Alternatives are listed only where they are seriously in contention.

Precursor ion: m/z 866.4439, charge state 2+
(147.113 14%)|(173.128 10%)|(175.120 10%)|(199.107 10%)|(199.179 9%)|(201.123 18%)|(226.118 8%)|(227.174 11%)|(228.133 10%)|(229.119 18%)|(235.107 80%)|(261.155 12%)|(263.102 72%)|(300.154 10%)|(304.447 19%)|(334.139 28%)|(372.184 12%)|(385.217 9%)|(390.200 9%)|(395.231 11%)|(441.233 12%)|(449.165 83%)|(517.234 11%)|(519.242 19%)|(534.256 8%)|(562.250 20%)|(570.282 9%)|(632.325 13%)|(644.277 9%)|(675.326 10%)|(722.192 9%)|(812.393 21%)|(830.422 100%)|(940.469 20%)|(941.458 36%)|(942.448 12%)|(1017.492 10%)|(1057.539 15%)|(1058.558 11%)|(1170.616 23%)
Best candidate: DFADILVQPTLEENK, almost certain
Mods: none | Molecular formula: C77H122N18O27 | Calculated monoisotopic mass: 1730.8727 Da | Mass error: +0.3 ppm | Share of listed intensity explained: 79% | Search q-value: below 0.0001 | Order taken from the database: D1-F2, V7-Q8, P9-T10
Matched peaks: y7 = 830.422 | b4 = 449.165 | a2 = 235.107 | b2 = 263.102 | y8-NH3 = 941.458 | b3 = 334.139 | y8-H2O = 940.469 | b5 = 562.250 | y4 = 519.242 | internal DI-CO = 201.123 | internal DI = 229.119 | y9 = 1057.539 | y1 = 147.113 | y5 = 632.325 | internal PTLE = 441.233 | y2 = 261.155 | y3-H2O = 372.184 | internal IL = 227.174 | internal PT = 199.107 | internal VQ = 228.133 | b6 = 675.326 | internal ADI = 300.154 | internal IL-CO = 199.179 | y3 = 390.200 | internal QP = 226.118 | a5 = 534.256

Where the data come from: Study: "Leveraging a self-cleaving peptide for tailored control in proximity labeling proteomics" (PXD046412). The analysed material came from Homo sapiens. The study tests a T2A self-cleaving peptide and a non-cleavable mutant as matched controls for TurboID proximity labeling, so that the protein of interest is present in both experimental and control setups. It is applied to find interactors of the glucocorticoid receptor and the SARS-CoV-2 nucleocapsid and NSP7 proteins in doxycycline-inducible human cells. The sample: material: cells; extract: streptavidin pull-down of biotinylated proteins. Digested with trypsin. Measurements were performed with Q Exactive HF as the instrument. Peaks come from MaxQuant's processed lists, in which most multiply charged fragments are given as 1+.